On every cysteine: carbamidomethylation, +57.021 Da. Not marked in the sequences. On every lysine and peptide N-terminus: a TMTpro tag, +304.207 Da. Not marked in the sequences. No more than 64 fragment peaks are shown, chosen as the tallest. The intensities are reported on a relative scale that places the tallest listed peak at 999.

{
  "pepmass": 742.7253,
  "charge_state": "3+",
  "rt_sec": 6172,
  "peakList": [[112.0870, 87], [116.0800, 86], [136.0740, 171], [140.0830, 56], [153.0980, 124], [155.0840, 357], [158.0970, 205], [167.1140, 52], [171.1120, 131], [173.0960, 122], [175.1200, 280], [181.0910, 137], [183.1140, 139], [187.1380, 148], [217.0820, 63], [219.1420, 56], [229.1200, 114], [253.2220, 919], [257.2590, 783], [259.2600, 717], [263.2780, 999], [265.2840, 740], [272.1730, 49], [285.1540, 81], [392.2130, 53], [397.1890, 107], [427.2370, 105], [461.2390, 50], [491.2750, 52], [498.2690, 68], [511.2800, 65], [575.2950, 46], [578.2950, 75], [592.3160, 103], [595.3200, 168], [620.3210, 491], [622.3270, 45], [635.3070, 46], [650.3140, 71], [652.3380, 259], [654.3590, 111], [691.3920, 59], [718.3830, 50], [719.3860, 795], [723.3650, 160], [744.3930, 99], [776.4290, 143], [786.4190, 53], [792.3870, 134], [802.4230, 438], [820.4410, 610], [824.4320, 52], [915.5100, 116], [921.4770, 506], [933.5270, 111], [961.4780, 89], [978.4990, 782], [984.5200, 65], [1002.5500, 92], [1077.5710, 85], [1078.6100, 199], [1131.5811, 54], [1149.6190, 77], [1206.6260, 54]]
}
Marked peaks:
* 175.12 = y1+ +R
* 272.17 = y2+ +P
* 498.27 = y4+ +PE
* 595.32 = y5+ +P
* 652.34 = y6+ +G
* 723.37 = y7+ +A
* 824.43 = y8+ +T
* 921.48 = y9+ +P
* 461.24 = y9++
* 978.50 = y10+ +G
* 1077.57 = y11+ +V
* 1206.63 = y12+ +E
* 491.28 = b2+ +AD
* 620.32 = b3+ +E
* 719.39 = b4+ +V
* 820.44 = b5+ +T
* 933.53 = b6+ +L
* 578.30 = y5-NH3+
* 635.31 = y6-NH3+
* 961.48 = y10-NH3+
* 802.42 = b5-H2O+
* 915.51 = b6-H2O+
* 1002.55 = b7-H2O+
* 1131.58 = b8-H2O+
* 592.32 = a3+
* 691.39 = a4+
* 217.08 = SE internal
* 229.12 = EV internal
* 112.09 = immonium R-NH3
Best candidate: ADEVTLSEVGPTAGPPEPR
Probability correct: 99%
Other possibilities: n/a
Formula: C90[13C]7H157N23[15N]2O34
Theoretical neutral mass: 2225.1500 Da
Precursor mass error: +1.8 ppm
Intensity explained: 44%
Bond coverage: 16 of 18
Precursor neutral mass: 2225.154 Da
Residues whose order the peaks leave open: A1-D2, P16-E17

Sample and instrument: Biological source: Cricetulus griseus. Experimental condition: run type: fraction series; strain: CHO-K1 GS; material: cells; extract: tryptic peptides, high pH reversed-phase fraction; fraction: fraction 1. Digestion of the proteins employed trypsin. For these measurements the instrument was timsTOF Pro.